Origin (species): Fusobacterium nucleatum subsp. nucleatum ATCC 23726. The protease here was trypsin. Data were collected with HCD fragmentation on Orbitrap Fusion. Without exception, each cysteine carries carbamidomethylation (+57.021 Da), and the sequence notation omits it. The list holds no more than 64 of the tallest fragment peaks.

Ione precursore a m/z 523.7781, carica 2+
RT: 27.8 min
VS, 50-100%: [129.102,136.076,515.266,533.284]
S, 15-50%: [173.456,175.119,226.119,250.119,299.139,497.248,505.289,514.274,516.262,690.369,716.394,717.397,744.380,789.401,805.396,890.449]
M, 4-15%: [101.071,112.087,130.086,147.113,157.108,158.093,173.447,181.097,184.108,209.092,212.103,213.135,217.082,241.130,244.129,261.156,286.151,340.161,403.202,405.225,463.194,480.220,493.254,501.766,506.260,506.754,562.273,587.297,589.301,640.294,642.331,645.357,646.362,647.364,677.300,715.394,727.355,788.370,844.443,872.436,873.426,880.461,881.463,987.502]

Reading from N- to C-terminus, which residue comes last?
Arginine, i.e. R.

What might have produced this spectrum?
RTFQPNQR
Probability: 99%
Alternatives: none in contention

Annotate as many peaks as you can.
immonium Q 101.07
immonium R-NH3 112.09
y1-H2O+ 157.11
y1-NH3+ 158.09
y1+ 175.12
b2-NH3+ 241.13
y2-NH3+ 286.15
internal QPN 340.16
b3+ 405.23
y4-NH3+ 497.25
a4+ 505.29
y4+ 514.27
prec-NH3++ 515.27
b4-NH3+ 516.26
b4+ 533.28
y5+ 642.33
b6-NH3+ 727.36
b6+ 744.38
y6+ 789.40
a7+ 844.44
b7+ 872.44
y7-NH3+ 873.43
y7+ 890.45

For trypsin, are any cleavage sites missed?
1 missed: after R1.

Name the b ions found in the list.
b3, b4, b6 and b7.